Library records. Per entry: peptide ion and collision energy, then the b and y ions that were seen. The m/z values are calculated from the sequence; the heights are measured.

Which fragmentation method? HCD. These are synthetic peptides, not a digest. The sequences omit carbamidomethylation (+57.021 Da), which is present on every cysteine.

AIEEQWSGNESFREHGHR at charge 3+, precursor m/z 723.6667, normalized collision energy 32
175.119   29 = y1
185.128   38 = b2
312.178   3 = y2
314.171   14 = b3
369.199   3 = y3
443.214   6 = b4
469.739   2 = y7^2
506.258   12 = y4
513.255   9 = y8^2
571.272   3 = b5
577.776   4 = y9^2
634.798   4 = y10^2
635.301   7 = y5
663.308   39 = y11^2
706.824   96 = y12^2
799.864   100 = y13^2
863.893   50 = y14^2
928.415   56 = y15^2
929.411   18 = b16^2
992.936   83 = y16^2

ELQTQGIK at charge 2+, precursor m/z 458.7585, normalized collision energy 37
147.113   100 = y1
243.134   20 = b2
260.197   18 = y2
317.218   79 = y3
371.193   2 = b3
445.277   24 = y4
546.325   96 = y5
674.383   43 = y6
787.467   9 = y7

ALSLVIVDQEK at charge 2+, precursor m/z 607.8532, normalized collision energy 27
147.113   3 = y1
185.128   33 = b2
272.160   25 = b3
276.155   3 = y2
385.245   14 = b4
404.214   6 = y3
415.735   4 = y7^2
484.313   18 = b5
515.793   1 = y9^2
519.241   21 = y4
597.397   4 = b6
618.309   42 = y5
696.465   1 = b7
731.393   100 = y6
830.462   70 = y7
943.546   16 = y8
1030.578   54 = y9

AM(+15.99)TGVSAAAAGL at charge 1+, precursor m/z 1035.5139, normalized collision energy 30
219.080   59 = b2
320.127   49 = b3
377.149   81 = b4
476.217   94 = b5
563.249   64 = b6
634.286   78 = b7
776.361   100 = b9

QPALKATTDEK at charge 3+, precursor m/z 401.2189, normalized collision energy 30
147.113   61 = y1
226.119   5 = b2
276.155   100 = y2
391.182   36 = y3
396.709   31 = y7^2
453.251   15 = y8^2
488.769   28 = y9^2
492.230   64 = y4
528.272   18 = b10^2
537.295   5 = y10^2
593.278   67 = y5
664.315   97 = y6
792.410   25 = y7

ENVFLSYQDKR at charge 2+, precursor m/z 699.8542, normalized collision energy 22
244.093   58 = b2
303.214   100 = y2
343.161   64 = b3
418.241   8 = y3
455.243   3 = y7^2
490.230   28 = b4
528.777   33 = y8^2
546.299   11 = y4
578.311   39 = y9^2
603.314   22 = b5
635.333   22 = y10^2
690.346   8 = b6
709.363   25 = y5
796.395   78 = y6
909.479   44 = y7
1056.547   47 = y8
1096.495   19 = b9
1155.616   8 = y9

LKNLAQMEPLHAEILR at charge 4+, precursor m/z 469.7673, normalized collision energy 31
175.119   10 = y1
242.186   6 = b2
270.679   3 = b5^2
288.203   3 = y2
316.859   5 = y8^3
334.708   2 = b6^2
356.229   8 = b3
369.716   58 = y6^2
401.287   8 = y3
426.259   13 = y7^2
469.313   10 = b4
474.785   100 = y8^2
539.306   10 = y9^2
540.350   10 = b5
588.326   10 = y15^3
601.367   44 = y5
604.826   26 = y10^2
668.409   9 = b6
668.856   5 = y11^2
704.374   4 = y12^2
738.426   38 = y6
799.449   3 = b7
851.510   8 = y7
948.562   31 = y8
1077.605   4 = y9